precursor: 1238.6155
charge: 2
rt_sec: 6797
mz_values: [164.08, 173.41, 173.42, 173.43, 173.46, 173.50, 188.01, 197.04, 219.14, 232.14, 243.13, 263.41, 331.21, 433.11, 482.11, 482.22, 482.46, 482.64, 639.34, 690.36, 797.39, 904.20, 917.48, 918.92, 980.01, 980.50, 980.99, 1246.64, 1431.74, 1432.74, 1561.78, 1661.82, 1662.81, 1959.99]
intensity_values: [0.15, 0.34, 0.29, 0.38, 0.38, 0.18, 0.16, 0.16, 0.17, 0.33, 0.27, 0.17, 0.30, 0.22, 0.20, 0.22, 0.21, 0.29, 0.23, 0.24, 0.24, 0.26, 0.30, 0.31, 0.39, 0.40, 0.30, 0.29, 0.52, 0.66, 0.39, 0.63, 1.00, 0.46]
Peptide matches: {"IETSSPTVTEGQTLDLNC(+58.01)VVVGR": 0.90}
Modifications: carboxymethylation on C18
Theoretical neutral mass: 2475.2163 Da
Intensity explained: 41%
Bonds covered: 8 of 22
Neutral mass: 2475.216 Da
Explained peaks: 232.14 -> y2, 243.13 -> b2, 331.21 -> y3, 690.36 -> y6, 917.48 -> y8, 1246.64 -> y11, 1431.74 -> y13, 1432.74 -> y13 13C, 1661.82 -> y15, 1662.81 -> y15 13C

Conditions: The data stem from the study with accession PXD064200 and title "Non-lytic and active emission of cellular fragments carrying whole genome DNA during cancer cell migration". Sample: Mus musculus. Cleaved with trypsin. For these measurements the instrument was Orbitrap Fusion.